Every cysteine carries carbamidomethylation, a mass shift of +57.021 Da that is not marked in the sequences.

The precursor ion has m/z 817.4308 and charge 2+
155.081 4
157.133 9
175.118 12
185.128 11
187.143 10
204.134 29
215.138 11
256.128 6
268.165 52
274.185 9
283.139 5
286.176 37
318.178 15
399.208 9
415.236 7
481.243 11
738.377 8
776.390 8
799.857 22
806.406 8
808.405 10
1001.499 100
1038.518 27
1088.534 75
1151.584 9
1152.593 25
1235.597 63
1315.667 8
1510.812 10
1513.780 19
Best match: LATIFSPQNASTEVR, secure, 99%
Elemental formula: C71H116N20O24; Monoisotopic mass: 1632.8471 Da; Share of listed intensity explained: 63%; Bond coverage: 8 of 14; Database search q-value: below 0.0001; Observed mass: 1632.847 Da; Residues the ladder does not order: L1-A2, P7-Q8, N9-E13
Ion assignments: {"y1 +R": 175.118, "y2 +V": 274.185, "y7": 776.390, "y9 +PQ": 1001.499, "y10 +S": 1088.534, "y11 +F": 1235.597, "b2 +LA": 185.128, "b3 +T": 286.176, "b3-H2O": 268.165, "a2": 157.133, "internal-TI-CO": 187.143, "internal-TI": 215.138}

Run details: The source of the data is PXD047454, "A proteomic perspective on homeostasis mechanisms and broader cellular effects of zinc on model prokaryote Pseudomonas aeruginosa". Sample: Pseudomonas aeruginosa PAO1. Proteomic study of how zinc availability affects Pseudomonas aeruginosa, comparing cultures grown in M9 minimal medium with or without 14.2 µM added Zn2+. Strain MPAO1 and a cntM knockout unable to make the zinc-complexing metabolite pseudopaline were used, with biological triplicates analysed by both DDA and DIA. Conditions of this sample: material: cells; medium: M9 minimal medium; time: 16 h (mid-log phase). The protease used was trypsin. The instrument was Q Exactive.